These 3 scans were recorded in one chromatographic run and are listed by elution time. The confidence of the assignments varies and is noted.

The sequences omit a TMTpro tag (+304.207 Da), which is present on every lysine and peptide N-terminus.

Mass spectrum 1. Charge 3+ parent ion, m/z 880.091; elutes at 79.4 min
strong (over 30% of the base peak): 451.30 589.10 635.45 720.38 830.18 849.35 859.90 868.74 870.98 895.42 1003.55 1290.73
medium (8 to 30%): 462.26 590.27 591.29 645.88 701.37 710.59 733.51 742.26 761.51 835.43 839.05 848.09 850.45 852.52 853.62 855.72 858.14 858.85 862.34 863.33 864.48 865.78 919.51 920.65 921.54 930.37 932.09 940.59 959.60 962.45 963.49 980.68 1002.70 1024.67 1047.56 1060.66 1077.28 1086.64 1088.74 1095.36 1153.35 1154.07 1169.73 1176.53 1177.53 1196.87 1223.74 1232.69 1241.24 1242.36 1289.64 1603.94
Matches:
1) MQQN(deam)IQELEEQLEEEESAR: 0.25
2) MQ(deam)QNIQELEEQLEEEESAR: 0.20
3) MQQ(deam)NIQELEEQLEEEESAR: 0.20
4) MQQNIQ(deam)ELEEQLEEEESAR: 0.10
Too few site-determining ions to place the modification firmly.
Peak assignments (first sequence): y4+ at 462.26, y5+ at 591.29, b9-H2O++ at 701.37, b9++ at 710.59, y6+ at 720.38, b11-H2O++ at 830.18, b11++ at 839.05, y7+ at 849.35, y7+ 13C at 850.45, y14++ at 859.90, b12++ at 895.42, y8+ at 962.45, b14++ at 1024.67, b18-H2O++ at 1223.74, b18++ at 1232.69, b8+ at 1290.73

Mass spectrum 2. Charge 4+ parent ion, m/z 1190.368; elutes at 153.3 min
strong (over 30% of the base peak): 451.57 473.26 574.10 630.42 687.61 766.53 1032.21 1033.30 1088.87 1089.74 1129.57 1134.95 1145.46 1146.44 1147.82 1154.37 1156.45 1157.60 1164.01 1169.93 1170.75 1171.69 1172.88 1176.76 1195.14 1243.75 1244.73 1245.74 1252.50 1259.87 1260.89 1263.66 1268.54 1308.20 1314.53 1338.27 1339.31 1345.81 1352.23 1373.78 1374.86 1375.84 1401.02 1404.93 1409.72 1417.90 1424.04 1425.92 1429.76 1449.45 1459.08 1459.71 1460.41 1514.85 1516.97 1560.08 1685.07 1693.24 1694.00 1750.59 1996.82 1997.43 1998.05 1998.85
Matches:
1) THLYTLILNPDNSFEILVDQSVVNSGNLLNDM(ox)TPPVNPSR isolated at M+1: 0.30
2) THLYTLILNPDN(deam)SFEILVDQSVVNSGNLLNDM(ox)TPPVNPSR: 0.25
3) THLYTLILN(deam)PDNSFEILVDQSVVNSGNLLNDM(ox)TPPVNPSR: 0.15
4) THLYTLILNPDNSFEILVDQ(deam)SVVNSGNLLNDM(ox)TPPVNPSR: 0.05
Peak assignments (first sequence): y4+ at 473.26, b7++ at 574.10, b8++ at 630.42, b9++ at 687.61, y7+ at 766.53, b15++ at 1032.21, b16++ at 1088.87, y10+ at 1129.57, b8+ at 1259.87, b8+ 13C at 1260.89, b9+ at 1373.78, b9+ 13C at 1374.86, b22++ at 1409.72, b23++ at 1459.08, y31++ at 1693.24, b33++ at 1996.82

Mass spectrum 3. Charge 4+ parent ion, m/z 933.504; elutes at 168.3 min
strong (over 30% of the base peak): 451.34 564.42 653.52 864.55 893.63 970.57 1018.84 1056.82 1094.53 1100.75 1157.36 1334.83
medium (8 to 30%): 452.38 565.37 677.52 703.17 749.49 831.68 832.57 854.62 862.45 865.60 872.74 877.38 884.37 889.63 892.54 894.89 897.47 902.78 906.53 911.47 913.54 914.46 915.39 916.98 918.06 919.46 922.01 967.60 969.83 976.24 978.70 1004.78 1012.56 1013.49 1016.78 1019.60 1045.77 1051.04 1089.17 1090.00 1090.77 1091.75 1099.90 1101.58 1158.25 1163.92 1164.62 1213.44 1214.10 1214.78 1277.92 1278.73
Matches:
1) TLMVDPSQEVQENYNFLLQLQEELLK isolated at M+1: 0.25
2) TLMVDPSQEVQENYN(deam)FLLQLQEELLK: 0.20
3) TLMVDPSQEVQEN(deam)YNFLLQLQEELLK: 0.15
4) TLMVDPSQEVQ(deam)ENYNFLLQLQEELLK: 0.10
Peak assignments (first sequence): y1+ at 451.34, y1+ 13C at 452.38, y2+ at 564.42, y2+ 13C at 565.37, y3+ at 677.52, b4+ at 749.49, b5+ at 864.55, b5+ 13C at 865.60, y15++ at 1099.90, b16++ at 1100.75, b17++ at 1157.36, y16++ at 1163.92, y18++ or b19++ at 1277.92

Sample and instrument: The sample originates from Homo sapiens. Digest: trypsin. Acquisition: CID on Orbitrap Fusion Lumos. MS2 resolution: low (0.5 m/z tolerance).